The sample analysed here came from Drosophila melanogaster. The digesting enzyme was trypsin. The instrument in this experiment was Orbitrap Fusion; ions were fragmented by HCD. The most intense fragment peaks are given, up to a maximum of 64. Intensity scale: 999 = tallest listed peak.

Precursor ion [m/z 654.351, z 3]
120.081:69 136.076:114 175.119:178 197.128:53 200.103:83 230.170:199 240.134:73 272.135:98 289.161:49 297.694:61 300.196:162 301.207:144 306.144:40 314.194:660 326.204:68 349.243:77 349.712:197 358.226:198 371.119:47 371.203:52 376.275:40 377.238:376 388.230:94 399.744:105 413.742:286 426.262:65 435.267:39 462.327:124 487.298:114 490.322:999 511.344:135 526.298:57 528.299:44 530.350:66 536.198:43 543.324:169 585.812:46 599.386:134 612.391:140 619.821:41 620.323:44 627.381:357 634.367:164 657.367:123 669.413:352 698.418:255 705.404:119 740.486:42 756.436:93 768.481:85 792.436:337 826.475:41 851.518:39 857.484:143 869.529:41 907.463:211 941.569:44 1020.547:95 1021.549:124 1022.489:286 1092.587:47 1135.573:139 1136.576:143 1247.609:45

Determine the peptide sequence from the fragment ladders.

The precursor m/z of 654.351 at charge 3+ translates to a neutral mass of 1960.031 Da.

Series: y; read from: C-terminus; start: water plus a proton (19.018):
y1 175.119: +156.101 = R
y2 289.161: +114.042 = N
y3 388.230: +99.069 = V
y4 487.298: +99.068 = V
y5 634.367: +147.069 = F
y6 705.404: +71.037 = A
y7 792.436: +87.032 = S
y8 907.463: +115.027 = D
y9 1022.489: +115.026 = D
y10 1135.573: +113.084 = L/I
Taking the last y ion from MH+ leaves 825.47 = a gap that this step does not resolve

In the b series, reading runs from the N-terminus and begins at a proton (1.007):
b1 377.238: +376.231 = F with the terminal +229.16
b2 490.322: +113.084 = L/I
b3 627.381: +137.059 = H
b4 698.418: +71.037 = A
b5 826.475: +128.057 = Q

The match is the peptide (+229.16)-FLHAQIDDSAFVVNR. Its calculated mass is 1960.037 Da. The masses do not tell L from I, so that choice is not read from the ladders.

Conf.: 0.99
Fragment assignments: {"120.081": "F immonium", "175.119": "y1", "200.103": "internal AQ", "230.170": "cleaved tag", "272.135": "y2-NH3", "289.161": "y2", "306.144": "internal SAF", "314.194": "b3^2", "349.243": "a1", "349.712": "b4^2", "371.203": "y3-NH3", "377.238": "b1", "388.230": "y3", "413.742": "b5^2", "462.327": "a2", "487.298": "y4", "490.322": "b2", "599.386": "a3", "619.821": "b9-H2O^2", "620.323": "b9-H2O^2 13C", "627.381": "b3", "634.367": "y5", "698.418": "b4", "705.404": "y6", "792.436": "y7", "826.475": "b5", "907.463": "y8", "1022.489": "y9", "1135.573": "y10", "1136.576": "y10 13C"}